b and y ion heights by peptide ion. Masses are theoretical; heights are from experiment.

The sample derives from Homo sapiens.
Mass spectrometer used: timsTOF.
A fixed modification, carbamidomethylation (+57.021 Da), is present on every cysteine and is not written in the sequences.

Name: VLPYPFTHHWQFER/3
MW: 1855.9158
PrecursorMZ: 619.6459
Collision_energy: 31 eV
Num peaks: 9
451.230 314 y3
451.717 596 y6²⁺
570.770 298 y8²⁺
692.831 445 y10²⁺
765.368 262 y5
774.363 616 y11²⁺
822.889 999 y12²⁺
902.427 226 y6
1039.486 105 y7

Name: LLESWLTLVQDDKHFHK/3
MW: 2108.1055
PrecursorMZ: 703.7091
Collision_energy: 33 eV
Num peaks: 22
227.175 280 b2
284.172 286 y2
356.218 271 b3
431.240 439 y3
443.250 177 b4
527.757 314 y8²⁺
568.299 341 y4
629.329 165 b5
633.833 305 y10²⁺
684.357 755 y11²⁺
696.394 94 y5
740.899 786 y12²⁺
742.413 244 b6
811.421 231 y6
833.939 171 y13²⁺
877.455 265 y14²⁺
926.448 146 y7
941.976 999 y15²⁺
998.518 615 y16²⁺
1054.506 280 y8
1153.575 110 y9
1266.659 204 y10

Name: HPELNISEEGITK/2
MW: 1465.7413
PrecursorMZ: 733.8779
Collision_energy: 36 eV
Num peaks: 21
235.119 687 b2
248.160 687 y2
361.245 583 y3
364.162 381 b3
418.266 194 y4
477.246 958 b4
547.309 458 y5
591.289 590 b5
704.373 583 b6
763.383 555 y7
791.405 270 b7
876.467 270 y8
920.447 160 b8
990.510 430 y9
1049.490 298 b9
1103.594 291 y10
1106.511 465 b10
1219.595 340 b11
1232.637 333 y11
1320.643 187 b12
1329.690 999 y12

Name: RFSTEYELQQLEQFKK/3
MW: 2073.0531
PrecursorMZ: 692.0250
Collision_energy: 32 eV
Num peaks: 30
275.208 329 y2
422.276 284 y3
457.206 481 b7²⁺
460.764 514 y7²⁺
492.257 230 b4
513.748 740 b8²⁺
524.793 567 y8²⁺
550.335 395 y4
577.777 415 b9²⁺
581.335 407 y9²⁺
621.299 547 b5
641.807 308 b10²⁺
645.856 358 y10²⁺
679.377 345 y5
698.349 280 b11²⁺
762.870 473 b12²⁺
784.362 489 b6
792.461 395 y6
826.899 637 b13²⁺
913.405 999 b7
920.520 127 y7
964.481 156 b15²⁺
1026.489 456 b8
1048.579 366 y8
1154.548 432 b9
1161.663 185 y9
1282.606 214 b10
1290.705 173 y10
1453.769 177 y11
1524.733 201 b12

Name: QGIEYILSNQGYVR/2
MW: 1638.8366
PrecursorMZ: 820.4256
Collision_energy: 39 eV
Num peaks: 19
274.187 613 y2
299.171 339 b3
428.214 381 b4
437.251 362 y3
494.272 335 y4
591.277 553 b5
622.331 307 y5
704.361 395 b6
736.374 604 y6
817.445 149 b7
823.406 934 y7
904.477 270 b8
936.490 418 y8
1018.520 135 b9
1049.574 325 y9
1203.600 302 b11
1212.637 349 y10
1341.680 999 y11
1511.785 386 y13

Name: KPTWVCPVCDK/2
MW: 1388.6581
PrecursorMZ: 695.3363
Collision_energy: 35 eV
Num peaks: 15
226.155 562 b2
262.140 923 y2
327.203 579 b3
422.170 856 y3
513.282 722 b4
612.350 562 b5
618.292 999 y5
772.381 554 b6
778.322 470 y6
869.434 991 b7
877.391 420 y7
1063.470 243 y8
1164.518 789 y9
1243.560 437 b10
1261.570 420 y10

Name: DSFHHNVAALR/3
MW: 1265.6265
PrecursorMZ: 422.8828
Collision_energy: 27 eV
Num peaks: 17
288.203 230 y2
312.630 390 b5²⁺
359.240 418 y3
369.651 421 b6²⁺
390.727 429 y7²⁺
419.186 283 b7²⁺
430.277 999 y4
487.194 421 b4
529.346 191 y5
532.791 468 y9²⁺
576.307 319 y10²⁺
624.253 266 b5
643.389 369 y6
738.295 510 b6
780.448 181 y7
837.364 205 b7
917.506 120 y8